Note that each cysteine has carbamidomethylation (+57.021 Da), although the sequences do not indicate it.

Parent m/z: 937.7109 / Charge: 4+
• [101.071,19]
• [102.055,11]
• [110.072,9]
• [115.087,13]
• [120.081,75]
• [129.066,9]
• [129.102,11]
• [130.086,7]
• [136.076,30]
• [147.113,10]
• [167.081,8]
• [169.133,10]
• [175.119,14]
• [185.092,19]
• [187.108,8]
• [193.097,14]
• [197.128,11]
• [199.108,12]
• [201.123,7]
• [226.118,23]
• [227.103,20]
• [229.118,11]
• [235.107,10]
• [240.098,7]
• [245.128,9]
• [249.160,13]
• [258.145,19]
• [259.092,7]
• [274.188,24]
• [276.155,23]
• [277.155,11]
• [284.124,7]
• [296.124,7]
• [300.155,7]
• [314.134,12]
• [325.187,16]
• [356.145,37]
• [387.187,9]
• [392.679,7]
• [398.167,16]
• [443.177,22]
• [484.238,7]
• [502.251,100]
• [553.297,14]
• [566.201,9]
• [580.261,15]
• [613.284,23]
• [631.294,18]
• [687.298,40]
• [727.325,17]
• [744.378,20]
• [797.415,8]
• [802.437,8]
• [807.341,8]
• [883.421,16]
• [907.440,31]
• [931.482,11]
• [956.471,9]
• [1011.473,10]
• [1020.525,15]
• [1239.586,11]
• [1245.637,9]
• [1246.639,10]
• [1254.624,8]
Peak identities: 147.11 y1; 276.16 y2; 502.25 y4; 631.29 y5; 744.38 y6; 907.44 y7; 1020.53 y8; 1254.62 y10; 185.09 b2; 314.13 b3; 443.18 b4; 687.30 b6; 883.42 b8; 1011.47 b9; 1239.59 b11; 129.10 y1-H2O; 130.09 y1-NH3; 258.15 y2-H2O; 387.19 y3-H2O; 484.24 y4-H2O; 613.28 y5-H2O; 167.08 b2-H2O; 296.12 b3-H2O; 169.13 int PV-CO; 187.11 int VS; 197.13 int PV; 199.11 int PE-CO; 201.12 int LD-CO; 226.12 int PQ; 227.10 int PE; 229.12 int LD; 235.11 int SF; 245.13 int PF; 249.16 int LY-CO; 259.09 int EE; 277.16 int LY; 325.19 int PVQ; 356.15 int PEE; 398.17 int PQGD; 553.30 int PVQLD; 101.07 immonium Q; 102.06 immonium E; 120.08 immonium F; 136.08 immonium Y
Sequence: SPEEPFPVQLDLTTNPQGDTLDVSFLYLEPEEK
Confidence: 0.90
Lower-ranked matches: none in contention
Elemental formula: C169H255N37O59
Error: +1.4 ppm
Cleavages seen: 15 of 32
From protein: Fetuin-B (Fetub, Q9QX79)
Taxon: Rattus norvegicus
Precursor neutral mass: 3746.814 Da

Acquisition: The sample was taken from Rattus norvegicus. Digestion enzyme: trypsin.